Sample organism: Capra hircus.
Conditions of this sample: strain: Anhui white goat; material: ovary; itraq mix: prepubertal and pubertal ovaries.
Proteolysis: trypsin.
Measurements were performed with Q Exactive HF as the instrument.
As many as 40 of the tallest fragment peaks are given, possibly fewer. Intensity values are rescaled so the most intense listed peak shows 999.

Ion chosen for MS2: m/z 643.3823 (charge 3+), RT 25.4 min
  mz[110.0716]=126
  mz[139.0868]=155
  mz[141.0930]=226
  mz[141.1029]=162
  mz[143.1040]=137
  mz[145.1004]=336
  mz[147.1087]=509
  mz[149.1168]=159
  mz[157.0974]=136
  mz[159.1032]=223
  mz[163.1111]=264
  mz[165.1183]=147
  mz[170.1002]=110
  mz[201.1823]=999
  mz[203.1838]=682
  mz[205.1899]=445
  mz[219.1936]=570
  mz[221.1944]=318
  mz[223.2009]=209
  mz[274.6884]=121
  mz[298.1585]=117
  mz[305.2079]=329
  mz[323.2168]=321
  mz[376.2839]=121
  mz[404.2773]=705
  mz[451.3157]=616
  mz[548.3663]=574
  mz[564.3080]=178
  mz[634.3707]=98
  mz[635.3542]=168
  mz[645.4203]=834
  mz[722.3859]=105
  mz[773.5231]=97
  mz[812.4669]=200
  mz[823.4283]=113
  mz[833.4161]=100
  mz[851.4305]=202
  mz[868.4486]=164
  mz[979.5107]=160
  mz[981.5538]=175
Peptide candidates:
- (itraq8)-VC(cam)ASEK(itraq8)PPK(itraq8) (prob. 99%)
Theoretical neutral mass: 1927.1329 Da
Matched intensity: 36%
Backbone bonds with an ion: 8 of 8
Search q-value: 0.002
Species: Capra hircus
Measured neutral mass: 1927.125 Da
Order taken from the database: none
Ions assigned: 451.3157 [y1]; 548.3663 [y2]; 274.6884 [y2 2+]; 645.4203 [y3]; 323.2168 [y3 2+]; 404.2773 [b1]; 564.3080 [b2]; 635.3542 [b3]; 722.3859 [b4]; 851.4305 [b5]; 833.4161 [b5-H2O]; 376.2839 [a1]; 823.4283 [a5]